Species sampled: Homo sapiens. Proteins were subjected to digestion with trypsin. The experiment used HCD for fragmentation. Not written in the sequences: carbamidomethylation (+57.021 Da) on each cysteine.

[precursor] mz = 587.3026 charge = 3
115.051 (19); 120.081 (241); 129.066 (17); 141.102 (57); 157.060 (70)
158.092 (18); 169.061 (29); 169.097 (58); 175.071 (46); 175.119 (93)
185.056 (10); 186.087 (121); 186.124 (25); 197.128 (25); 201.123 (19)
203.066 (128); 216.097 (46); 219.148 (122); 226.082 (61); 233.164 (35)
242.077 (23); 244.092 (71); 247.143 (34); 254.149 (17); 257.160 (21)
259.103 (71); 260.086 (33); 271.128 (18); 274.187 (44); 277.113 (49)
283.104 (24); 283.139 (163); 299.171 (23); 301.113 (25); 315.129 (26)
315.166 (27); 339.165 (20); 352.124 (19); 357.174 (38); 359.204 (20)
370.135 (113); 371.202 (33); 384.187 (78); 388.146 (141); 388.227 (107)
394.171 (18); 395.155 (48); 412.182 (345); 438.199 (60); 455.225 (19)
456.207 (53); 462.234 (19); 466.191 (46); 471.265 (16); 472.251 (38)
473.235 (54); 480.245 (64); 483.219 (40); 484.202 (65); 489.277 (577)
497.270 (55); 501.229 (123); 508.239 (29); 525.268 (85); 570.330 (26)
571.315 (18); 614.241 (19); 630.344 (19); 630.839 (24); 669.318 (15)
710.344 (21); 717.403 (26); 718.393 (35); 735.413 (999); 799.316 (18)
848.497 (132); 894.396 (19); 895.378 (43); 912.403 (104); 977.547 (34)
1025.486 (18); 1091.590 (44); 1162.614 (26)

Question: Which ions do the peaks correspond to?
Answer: y1 +R 175.119, y2 +V 274.187, y3 +N 388.227, y4 +T 489.277, y6 +FV 735.413, y7 +I 848.497, y8 +E 977.547, y9 +N 1091.590, y10 +A 1162.614, y11++ +P 630.344, b2 +SD 203.066, b3 +G 260.086, b4 +Q 388.146, b5 +I 501.229, b7 +PA 669.318, b9 +NE 912.403, b10 +I 1025.486, y1-NH3 158.092, y2-NH3 257.160, y3-NH3 371.202, y4-H2O 471.265, y4-NH3 472.251, y5-H2O 570.330, y5-NH3 571.315, y6-H2O 717.403, y6-NH3 718.393, y6-H2O++ 359.204, b2-H2O 185.056, b3-H2O 242.077, b4-H2O 370.135, b5-H2O 483.219, b5-NH3 484.202, b9-H2O 894.396, b9-NH3 895.378, a2 175.071, a5 473.235, int. PA-CO 141.102, int. PA 169.097, int. GQ 186.087, int. VT 201.123, int. TN 216.097, int. FV-CO 219.148, int. NE-H2O 226.082, int. NE 244.092, int. FV 247.143, int. PAN 283.139, int. GQI 299.171, int. DGQ 301.113, int. ANE 315.129, int. VTN 315.166, int. NEI-H2O 339.165, int. NEI 357.174, int. PANE 412.182, int. FVTN 462.234, int. PANEI 525.268, immonium F 120.081

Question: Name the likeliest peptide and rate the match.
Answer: SDGQIPANEIFVTNVR [confident]

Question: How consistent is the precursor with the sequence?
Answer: We calculate m/z 587.3040, so the error is -2.3 ppm.

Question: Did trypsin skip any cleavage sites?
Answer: There are none.

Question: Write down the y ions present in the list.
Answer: y1, y2, y3, y4, y6, y7, y8, y9, y10 and y11.